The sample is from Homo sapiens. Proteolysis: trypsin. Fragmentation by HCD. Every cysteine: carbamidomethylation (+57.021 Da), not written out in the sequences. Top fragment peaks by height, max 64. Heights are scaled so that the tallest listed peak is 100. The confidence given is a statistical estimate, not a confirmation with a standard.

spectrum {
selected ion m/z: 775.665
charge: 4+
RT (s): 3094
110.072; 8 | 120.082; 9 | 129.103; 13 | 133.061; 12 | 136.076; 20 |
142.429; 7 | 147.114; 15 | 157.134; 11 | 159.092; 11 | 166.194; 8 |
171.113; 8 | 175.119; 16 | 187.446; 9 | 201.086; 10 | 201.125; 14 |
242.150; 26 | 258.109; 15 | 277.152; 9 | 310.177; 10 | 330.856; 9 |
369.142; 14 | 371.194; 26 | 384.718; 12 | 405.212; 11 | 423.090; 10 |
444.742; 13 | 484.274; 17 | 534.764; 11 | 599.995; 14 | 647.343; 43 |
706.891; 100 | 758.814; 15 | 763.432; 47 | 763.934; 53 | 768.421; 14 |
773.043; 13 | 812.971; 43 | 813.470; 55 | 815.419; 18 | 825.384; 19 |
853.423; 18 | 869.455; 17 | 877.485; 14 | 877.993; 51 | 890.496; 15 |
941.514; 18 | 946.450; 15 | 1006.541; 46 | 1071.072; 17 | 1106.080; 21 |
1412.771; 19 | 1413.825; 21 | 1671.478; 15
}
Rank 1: LQEIYLQAEEQEVLPEELSNRLEVVK selected as M+1 90%
Mods: none
Chemical formula: C137H224N34O47
Backbone bonds with an ion: 11 of 25
Species: Homo sapiens
Precursor neutral mass: 3098.631 Da (M+1 peak)
Order taken from the database: L1-Q2, L6-Q7, A8-E10, P15-V25
Ions assigned: y1 at 147.114 | y12 at 1412.771 | y12(2+) at 706.891 | y13(2+) at 763.432 | y14(2+) at 812.971 | y15(2+) at 877.485 | y16(2+) at 941.514 | y19(2+) at 1106.080 | b2 at 242.150 | b3 at 371.194 | b4 at 484.274 | b5 at 647.343 | y1-H2O at 129.103 | internal-YLQ at 405.212 | Y immonium at 136.076 | y13(2+) 13C at 763.934 | y14(2+) 13C at 813.470 | y15(2+) 13C at 877.993